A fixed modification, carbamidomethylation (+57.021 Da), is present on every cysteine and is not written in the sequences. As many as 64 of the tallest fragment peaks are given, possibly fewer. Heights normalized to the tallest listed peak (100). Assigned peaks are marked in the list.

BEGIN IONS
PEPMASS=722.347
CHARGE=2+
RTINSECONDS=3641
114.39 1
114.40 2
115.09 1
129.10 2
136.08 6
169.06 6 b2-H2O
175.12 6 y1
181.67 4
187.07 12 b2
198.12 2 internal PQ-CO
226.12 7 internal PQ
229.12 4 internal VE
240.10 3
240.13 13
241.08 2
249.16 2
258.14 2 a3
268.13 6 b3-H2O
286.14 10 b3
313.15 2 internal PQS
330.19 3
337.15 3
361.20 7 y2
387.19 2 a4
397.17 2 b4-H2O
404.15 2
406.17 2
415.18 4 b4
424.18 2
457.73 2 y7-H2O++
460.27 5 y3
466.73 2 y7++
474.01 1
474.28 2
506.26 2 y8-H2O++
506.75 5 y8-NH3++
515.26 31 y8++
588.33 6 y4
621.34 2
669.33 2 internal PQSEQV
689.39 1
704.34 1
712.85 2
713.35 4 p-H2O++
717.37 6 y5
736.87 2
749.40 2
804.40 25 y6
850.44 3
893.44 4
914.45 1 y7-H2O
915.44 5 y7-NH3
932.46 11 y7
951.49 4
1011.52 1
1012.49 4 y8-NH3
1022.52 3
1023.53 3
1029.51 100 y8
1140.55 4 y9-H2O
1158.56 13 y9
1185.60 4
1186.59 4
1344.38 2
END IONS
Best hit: EGVEPQSEQVWR (prob. 99%)
Formula: C62H94N18O22; Matched intensity: 77%; Bonds covered: 10 of 11; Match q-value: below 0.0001; Protein match: Elongation factor G (fusA, P9WNM7); Residues: 113-124

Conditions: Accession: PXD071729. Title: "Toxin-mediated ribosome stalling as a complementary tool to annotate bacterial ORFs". The sample was taken from Mycobacterium tuberculosis H37Rv. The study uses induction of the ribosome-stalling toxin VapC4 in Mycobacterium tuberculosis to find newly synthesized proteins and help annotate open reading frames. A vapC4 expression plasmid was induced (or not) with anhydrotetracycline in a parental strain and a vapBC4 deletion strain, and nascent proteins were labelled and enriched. The sample was digested using trypsin. Spectra were acquired on Orbitrap Eclipse.